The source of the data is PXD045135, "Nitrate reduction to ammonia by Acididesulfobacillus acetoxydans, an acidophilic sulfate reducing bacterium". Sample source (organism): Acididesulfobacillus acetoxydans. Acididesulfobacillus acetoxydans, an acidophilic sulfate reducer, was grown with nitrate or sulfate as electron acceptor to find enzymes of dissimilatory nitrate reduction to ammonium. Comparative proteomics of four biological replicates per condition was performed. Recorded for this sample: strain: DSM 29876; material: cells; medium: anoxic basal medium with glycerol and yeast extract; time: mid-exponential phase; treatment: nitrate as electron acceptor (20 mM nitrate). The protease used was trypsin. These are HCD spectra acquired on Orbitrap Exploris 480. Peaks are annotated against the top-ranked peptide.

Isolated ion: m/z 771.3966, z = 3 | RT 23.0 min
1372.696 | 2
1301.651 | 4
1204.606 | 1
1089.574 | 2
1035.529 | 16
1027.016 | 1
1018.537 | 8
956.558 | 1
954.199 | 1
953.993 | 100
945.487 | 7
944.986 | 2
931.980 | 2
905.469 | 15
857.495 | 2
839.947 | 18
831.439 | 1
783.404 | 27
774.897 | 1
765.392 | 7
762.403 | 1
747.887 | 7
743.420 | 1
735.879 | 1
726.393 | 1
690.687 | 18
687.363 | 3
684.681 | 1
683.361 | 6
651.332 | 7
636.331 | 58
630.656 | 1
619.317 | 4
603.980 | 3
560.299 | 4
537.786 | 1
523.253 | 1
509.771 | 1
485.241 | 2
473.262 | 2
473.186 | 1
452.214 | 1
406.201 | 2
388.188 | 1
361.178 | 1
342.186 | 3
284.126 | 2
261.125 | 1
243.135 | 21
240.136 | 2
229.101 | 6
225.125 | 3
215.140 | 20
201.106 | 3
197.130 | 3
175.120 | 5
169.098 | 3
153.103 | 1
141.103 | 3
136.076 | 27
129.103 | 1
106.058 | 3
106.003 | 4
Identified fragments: 175.120: y_1 +R, 743.420: y_6, 473.262: y_8^2 +TT, 537.786: y_9^2 +E, 619.317: y_10^2 +Y, 683.361: y_11^2 +K, 747.887: y_12^2 +E, 783.404: y_13^2 +A, 839.947: y_14^2 +I, 905.469: y_15^2 +M, 953.993: y_16^2 +P, 636.331: y_16^3, 1035.529: y_17^2 +Y, 690.687: y_17^3, 243.135: b_2 +EL, 406.201: b_3 +Y, 726.393: y_6-NH3, 774.897: y_13-NH3^2, 831.439: y_14-NH3^2, 944.986: y_16-H2O^2, 945.487: y_16-NH3^2, 1027.016: y_17-NH3^2, 225.125: b_2-H2O, 388.188: b_3-H2O, 485.241: b_4-H2O, 215.140: a_2, 765.392: precursor-H2O^3, 201.106: internal PM-CO, 229.101: internal PM, 261.125: internal YP, 342.186: internal PMI, 136.076: imm. Y
Candidate: ELYPMIAEKYETTPSRVER
Certainty: 0.99
Formula: C102H162N26O33S
Monoisotopic mass: 2311.1518 Da
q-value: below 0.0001
Protein's organism: Acididesulfobacillus acetoxydans
Neutral mass: 2311.168 Da
Another precursor seems to contribute: APAPDAPSFVEVGQR, 2+, precursor 770.90. Ions: 169.098: b_2, 240.136: b_3, 452.214: b_5, 523.253: b_6, 1018.537: y_9, 1089.574: y_10, 1204.606: y_11, 1301.651: y_12, 1372.696: y_13